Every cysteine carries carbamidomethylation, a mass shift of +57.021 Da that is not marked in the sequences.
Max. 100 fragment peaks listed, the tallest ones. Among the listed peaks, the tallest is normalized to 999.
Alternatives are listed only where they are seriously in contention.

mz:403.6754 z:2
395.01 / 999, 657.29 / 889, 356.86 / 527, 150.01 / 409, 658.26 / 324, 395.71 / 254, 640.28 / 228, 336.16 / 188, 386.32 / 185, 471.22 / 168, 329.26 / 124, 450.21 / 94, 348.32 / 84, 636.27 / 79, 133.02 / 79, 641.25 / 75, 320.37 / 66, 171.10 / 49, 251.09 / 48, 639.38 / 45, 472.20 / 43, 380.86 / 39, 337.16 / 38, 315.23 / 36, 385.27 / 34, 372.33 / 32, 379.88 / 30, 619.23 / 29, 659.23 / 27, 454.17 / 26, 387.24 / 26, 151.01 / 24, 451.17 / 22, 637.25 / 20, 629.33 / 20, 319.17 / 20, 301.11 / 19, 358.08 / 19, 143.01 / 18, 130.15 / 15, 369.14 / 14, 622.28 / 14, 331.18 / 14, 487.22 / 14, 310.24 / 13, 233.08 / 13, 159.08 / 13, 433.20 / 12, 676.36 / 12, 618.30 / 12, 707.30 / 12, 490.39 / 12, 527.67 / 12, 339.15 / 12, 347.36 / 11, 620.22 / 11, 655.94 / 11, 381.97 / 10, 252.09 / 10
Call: VAGENWM, secure, 99%
Modifications: none
Elemental formula: C35H51N9O11S
Calculated mass: 805.3429 Da
Mass error: -8.2 ppm
Bond coverage: 4 of 6
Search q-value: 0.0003
Organism: Chlamydomonas reinhardtii
Order taken from the database: V1-A2, G3-E4
Annotation:
  133.02 y1-17
  150.01 y1
  171.10 b2
  336.16 y2
  395.01 p-18^2
  450.21 y3
  451.17 y3+i
  454.17 b5-17
  471.22 b5
  472.20 b5+i
  619.23 y5-17
  620.22 y5-17+i
  636.27 y5
  637.25 y5+i
  639.38 b6-18
  640.28 b6-17
  641.25 b6-17+i
  657.29 b6
  658.26 b6+i

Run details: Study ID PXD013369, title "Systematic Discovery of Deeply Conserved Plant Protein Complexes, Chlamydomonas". Sample origin: Chlamydomonas reinhardtii. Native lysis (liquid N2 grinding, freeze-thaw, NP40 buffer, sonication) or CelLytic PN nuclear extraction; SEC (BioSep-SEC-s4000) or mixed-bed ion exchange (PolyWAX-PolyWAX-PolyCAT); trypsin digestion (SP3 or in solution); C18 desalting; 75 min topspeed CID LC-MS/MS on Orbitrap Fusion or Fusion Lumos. Recorded for this sample: run type: fraction series; strain: UTEX 2337 (cell wall-less); material: whole cells; extract: nuclear extract (CelLytic PN kit); method: size exclusion fractionation (BioSep-SEC-s4000), Orbitrap Fusion; fraction: 34. Digestion enzyme: trypsin. Fragment m/z values are accurate only to about 0.5.